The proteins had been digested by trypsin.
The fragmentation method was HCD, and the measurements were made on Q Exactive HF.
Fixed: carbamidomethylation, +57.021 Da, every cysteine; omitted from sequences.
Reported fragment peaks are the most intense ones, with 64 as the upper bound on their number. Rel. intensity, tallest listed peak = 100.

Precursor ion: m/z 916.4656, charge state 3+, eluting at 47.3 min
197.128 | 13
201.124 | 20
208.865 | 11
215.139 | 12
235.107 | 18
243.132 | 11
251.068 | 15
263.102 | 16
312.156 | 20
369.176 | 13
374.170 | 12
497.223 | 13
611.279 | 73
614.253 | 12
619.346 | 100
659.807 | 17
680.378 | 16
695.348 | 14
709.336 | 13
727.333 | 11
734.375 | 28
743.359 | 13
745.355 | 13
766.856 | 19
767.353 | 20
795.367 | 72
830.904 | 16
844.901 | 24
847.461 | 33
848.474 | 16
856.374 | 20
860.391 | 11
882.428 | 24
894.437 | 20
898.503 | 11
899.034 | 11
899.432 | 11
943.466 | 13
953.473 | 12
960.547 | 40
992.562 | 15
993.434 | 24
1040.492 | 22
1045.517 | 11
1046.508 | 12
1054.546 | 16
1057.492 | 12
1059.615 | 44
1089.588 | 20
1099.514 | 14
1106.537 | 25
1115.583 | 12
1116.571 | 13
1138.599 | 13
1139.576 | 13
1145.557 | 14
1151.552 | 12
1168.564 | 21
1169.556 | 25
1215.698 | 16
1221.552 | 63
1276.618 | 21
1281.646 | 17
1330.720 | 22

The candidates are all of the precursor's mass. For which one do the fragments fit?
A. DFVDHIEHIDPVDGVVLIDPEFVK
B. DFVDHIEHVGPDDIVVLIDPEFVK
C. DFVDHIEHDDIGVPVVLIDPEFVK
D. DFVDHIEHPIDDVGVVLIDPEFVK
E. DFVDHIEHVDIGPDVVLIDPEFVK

The answer is A, DFVDHIEHIDPVDGVVLIDPEFVK. b and y ions with a match: 23 for A, 15 for B, 15 for C, 18 for D and 15 for E.

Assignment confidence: firm
What each peak is:
y(3)²⁺	197.128
internal IE-CO	215.139
a(2)	235.107
internal IE	243.132
b(2)	263.102
internal DPV	312.156
internal PVDG	369.176
internal PEF	374.170
b(8)²⁺	497.223
b(10)²⁺	611.279
b(5)	614.253
y(5)	619.346
b(11)²⁺	659.807
b(12)²⁺	709.336
b(6)	727.333
y(6)	734.375
b(13)²⁺	766.856
b(13)²⁺ isotope	767.353
b(14)²⁺	795.367
b(15)²⁺	844.901
y(7)	847.461
b(7)	856.374
b(16)²⁺	894.437
y(8)	960.547
b(8)	993.434
y(9)	1059.615
b(9)	1106.537
y(11)	1215.698
b(10)	1221.552
y(12)	1330.720